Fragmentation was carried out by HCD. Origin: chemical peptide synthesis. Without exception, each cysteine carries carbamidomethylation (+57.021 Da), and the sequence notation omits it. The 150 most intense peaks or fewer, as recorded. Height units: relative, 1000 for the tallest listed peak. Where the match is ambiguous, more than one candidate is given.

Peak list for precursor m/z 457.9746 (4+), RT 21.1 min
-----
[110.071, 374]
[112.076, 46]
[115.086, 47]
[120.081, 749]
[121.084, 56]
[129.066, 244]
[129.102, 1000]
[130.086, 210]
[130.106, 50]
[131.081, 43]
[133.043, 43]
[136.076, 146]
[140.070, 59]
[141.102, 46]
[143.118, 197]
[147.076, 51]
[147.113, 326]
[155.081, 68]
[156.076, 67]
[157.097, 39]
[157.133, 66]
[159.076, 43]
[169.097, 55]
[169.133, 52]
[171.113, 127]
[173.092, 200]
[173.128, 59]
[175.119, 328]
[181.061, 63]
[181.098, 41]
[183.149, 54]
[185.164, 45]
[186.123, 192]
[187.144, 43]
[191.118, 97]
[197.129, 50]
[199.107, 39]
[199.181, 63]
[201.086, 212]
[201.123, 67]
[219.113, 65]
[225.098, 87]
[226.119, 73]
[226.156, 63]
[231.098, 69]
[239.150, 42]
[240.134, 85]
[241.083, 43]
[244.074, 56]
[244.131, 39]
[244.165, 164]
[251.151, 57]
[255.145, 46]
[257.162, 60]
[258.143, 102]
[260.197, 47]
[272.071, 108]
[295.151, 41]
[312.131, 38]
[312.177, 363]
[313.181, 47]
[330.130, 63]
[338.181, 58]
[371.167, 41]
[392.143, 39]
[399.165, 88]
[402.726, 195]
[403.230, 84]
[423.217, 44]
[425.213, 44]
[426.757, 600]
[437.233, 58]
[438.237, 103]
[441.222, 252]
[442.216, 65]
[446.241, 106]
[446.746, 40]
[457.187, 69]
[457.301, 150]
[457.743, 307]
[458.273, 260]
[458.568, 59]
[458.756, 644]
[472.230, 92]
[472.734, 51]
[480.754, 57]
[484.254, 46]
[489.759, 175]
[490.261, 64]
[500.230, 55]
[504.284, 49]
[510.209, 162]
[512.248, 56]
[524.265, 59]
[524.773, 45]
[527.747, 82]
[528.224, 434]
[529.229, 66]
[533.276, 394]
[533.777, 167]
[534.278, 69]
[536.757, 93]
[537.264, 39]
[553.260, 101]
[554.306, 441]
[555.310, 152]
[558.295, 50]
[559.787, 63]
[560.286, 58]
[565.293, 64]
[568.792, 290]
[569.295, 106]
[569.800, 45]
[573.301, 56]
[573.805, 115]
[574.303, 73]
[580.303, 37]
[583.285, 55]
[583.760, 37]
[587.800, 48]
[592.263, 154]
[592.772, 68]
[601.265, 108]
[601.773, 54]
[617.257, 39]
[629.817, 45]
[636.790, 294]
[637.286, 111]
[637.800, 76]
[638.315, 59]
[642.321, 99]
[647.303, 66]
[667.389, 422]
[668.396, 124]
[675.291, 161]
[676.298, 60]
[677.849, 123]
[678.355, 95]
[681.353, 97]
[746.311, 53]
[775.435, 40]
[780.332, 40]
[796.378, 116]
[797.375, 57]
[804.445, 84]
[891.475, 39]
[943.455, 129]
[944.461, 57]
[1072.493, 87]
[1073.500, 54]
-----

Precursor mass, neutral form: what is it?
1827.869 Da [(m/z − 1.00728) × 4].

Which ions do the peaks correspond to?
immonium H = 110.07, immonium F = 120.08, immonium F isotope = 121.08, immonium C(cam) = 133.04, y_1 = 175.12, internal-GKA = 257.16, b_2-H2O = 272.07, y_2-NH3 = 295.15, internal-SSH = 312.13, y_2 = 312.18, y_2 isotope = 313.18, internal-SHL = 338.18, internal-SSSH = 399.17, y_6++ = 402.73, y_6++ isotope = 403.23, y_3-H2O = 423.22, internal-SSHL = 425.21, y_7-H2O++ = 437.23, y_3 = 441.22, y_7++ = 446.24, y_7++ isotope = 446.75, y_8-H2O++ = 480.75, y_8++ = 489.76, y_8++ isotope = 490.26, y_9-H2O++ = 524.27, b_5-H2O = 528.22, b_5-H2O isotope = 529.23, y_9++ = 533.28, y_9++ isotope = 533.78, y_9++ 2nd isotope = 534.28, y_4 = 554.31, y_4 isotope = 555.31, y_10-H2O++ = 559.79, y_10-H2O++ isotope = 560.29, y_10++ = 568.79, y_10++ isotope = 569.30, y_10++ 2nd isotope = 569.80, y_11++ = 642.32, y_5 = 667.39, y_5 isotope = 668.40, b_6-H2O = 675.29, b_6-H2O isotope = 676.30, y_12++ = 677.85, y_12++ isotope = 678.36, y_6 = 804.45, y_7 = 891.48

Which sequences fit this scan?
ECGKAFASSSHLIEHR
Estimated confidence: confident
Other contenders: none close

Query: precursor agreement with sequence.
The calculated m/z is 457.9744, so the error is +0.4 ppm.

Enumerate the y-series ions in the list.
y1, y2, y3, y4, y5, y6, y7, y8, y9, y10, y11 and y12.